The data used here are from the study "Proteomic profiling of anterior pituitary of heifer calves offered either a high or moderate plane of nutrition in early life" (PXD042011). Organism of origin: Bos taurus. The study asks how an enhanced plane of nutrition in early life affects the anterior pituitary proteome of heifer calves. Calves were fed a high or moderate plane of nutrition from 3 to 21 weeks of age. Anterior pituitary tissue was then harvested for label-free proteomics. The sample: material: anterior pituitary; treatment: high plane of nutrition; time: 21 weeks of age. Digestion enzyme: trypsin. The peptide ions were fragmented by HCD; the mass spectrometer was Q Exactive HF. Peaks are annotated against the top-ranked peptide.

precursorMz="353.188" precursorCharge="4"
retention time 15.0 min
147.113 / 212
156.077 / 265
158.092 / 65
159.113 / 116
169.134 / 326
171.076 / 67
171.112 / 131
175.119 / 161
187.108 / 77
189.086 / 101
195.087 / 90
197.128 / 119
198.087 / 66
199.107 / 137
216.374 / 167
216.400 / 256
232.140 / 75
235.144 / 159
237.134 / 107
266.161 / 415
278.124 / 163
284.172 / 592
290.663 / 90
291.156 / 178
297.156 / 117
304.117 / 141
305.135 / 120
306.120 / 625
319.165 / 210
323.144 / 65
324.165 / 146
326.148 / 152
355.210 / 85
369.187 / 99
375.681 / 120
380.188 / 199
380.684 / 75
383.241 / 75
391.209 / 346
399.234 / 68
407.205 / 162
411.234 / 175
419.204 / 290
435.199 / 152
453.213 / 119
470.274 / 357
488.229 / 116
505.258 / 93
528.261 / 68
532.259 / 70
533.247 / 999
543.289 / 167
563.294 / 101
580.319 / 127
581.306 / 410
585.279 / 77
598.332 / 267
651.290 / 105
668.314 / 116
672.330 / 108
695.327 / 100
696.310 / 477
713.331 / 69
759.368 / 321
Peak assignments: y1 = 147.113, a2 = 158.092, int(SV-CO) = 159.113, int(SV) = 187.108, int(GH) = 195.087, int(VH) = 237.134, y2-H2O = 266.161, y2 = 284.172, y5-H2O²⁺ = 290.663, y5-NH3²⁺ = 291.156, b3-H2O = 305.135, b3-NH3 = 306.120, b3 = 323.144, int(SVH) = 324.165, y3 = 383.241, b4-NH3 = 419.204, y4 = 470.274, b5-H2O = 532.259, b5-NH3 = 533.247, y5-H2O = 580.319, y5-NH3 = 581.306, y5 = 598.332, b6-H2O = 695.327, b6-NH3 = 696.310, b6 = 713.331
Peptide matches:
1) QGHINYVQSVHK	99%
Modified residues: none
Molecular formula: C62H96N20O18
Monoisotopic mass: 1408.7211 Da
Matched intensity: 52%
Backbone bonds with an ion: 7 of 11
From protein: FRAS1-related extracellular matrix protein 2 (FREM2, F1MFH3)
Protein positions: 1143-1154
Observed mass: 1408.723 Da